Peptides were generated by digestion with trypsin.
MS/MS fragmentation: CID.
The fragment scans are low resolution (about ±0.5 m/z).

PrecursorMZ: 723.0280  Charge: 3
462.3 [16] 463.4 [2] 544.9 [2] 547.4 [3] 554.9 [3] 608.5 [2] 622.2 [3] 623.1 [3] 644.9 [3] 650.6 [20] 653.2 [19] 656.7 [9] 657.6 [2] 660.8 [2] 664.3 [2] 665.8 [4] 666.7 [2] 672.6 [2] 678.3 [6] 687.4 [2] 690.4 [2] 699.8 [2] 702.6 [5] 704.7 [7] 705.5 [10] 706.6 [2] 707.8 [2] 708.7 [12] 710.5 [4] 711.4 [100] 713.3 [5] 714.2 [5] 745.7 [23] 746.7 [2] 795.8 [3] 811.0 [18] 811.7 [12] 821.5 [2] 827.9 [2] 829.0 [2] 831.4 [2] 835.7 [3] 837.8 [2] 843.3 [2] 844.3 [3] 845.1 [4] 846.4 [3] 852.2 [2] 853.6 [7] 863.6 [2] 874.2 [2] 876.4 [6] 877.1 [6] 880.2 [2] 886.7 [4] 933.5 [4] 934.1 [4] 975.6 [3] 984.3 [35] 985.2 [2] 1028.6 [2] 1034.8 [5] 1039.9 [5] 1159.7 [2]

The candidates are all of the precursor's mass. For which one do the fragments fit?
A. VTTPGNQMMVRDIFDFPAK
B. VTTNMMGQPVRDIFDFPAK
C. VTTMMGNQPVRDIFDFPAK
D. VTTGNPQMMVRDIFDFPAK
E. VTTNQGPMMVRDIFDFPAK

Selected: B, VTTNMMGQPVRDIFDFPAK.

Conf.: 0.99
Fragment annotation:
y17^2	984.3
y13^2	745.7
y11^2	653.2
y14^2	811.0
y4	462.3
y12-NH3^2	708.7
y17^3 or b12-H2O^2	656.7
b15^2	853.6
b6	678.3
y15^2	876.4
y16^2	933.5
b12^2	665.8
y9^2	554.9
b5	547.4
y4 isotope	463.4
b11^2	608.5